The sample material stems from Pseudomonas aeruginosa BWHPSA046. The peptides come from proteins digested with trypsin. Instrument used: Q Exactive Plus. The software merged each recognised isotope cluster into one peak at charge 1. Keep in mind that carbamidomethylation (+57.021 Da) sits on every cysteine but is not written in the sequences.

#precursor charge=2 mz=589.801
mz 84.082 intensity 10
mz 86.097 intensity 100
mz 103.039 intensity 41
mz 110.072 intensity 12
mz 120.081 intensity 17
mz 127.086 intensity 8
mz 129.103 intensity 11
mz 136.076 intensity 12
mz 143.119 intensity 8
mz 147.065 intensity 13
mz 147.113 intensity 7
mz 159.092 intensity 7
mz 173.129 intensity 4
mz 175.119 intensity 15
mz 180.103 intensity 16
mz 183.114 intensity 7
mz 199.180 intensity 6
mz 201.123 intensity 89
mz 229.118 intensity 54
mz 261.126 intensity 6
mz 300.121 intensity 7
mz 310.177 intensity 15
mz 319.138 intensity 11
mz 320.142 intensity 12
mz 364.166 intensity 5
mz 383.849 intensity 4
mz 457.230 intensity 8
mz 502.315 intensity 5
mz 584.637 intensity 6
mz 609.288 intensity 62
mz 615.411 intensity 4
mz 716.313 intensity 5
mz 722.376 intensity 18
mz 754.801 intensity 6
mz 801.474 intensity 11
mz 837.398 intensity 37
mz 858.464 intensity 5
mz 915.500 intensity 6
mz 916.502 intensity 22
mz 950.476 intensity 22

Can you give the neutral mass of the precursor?
M = (m/z − 1.00728) × 2 = 1177.587 Da.

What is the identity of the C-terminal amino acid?
Lysine, symbol K.

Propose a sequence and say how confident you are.
DLLDIPSDYK
Match probability: 0.99

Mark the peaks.
ion	m/z
imm. L/I	86.097
a2	201.123
y5	609.288
b2	229.118
y7	837.398
y8	950.476
y6	722.376
y2	310.177
imm. Y	136.076
y1-H2O	129.103
imm. K-NH3	84.082
b4	457.230
y1	147.113
int PSD	300.121

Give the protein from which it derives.
Phosphoserine aminotransferase (serC, Q9HZ66), residues 60 to 69.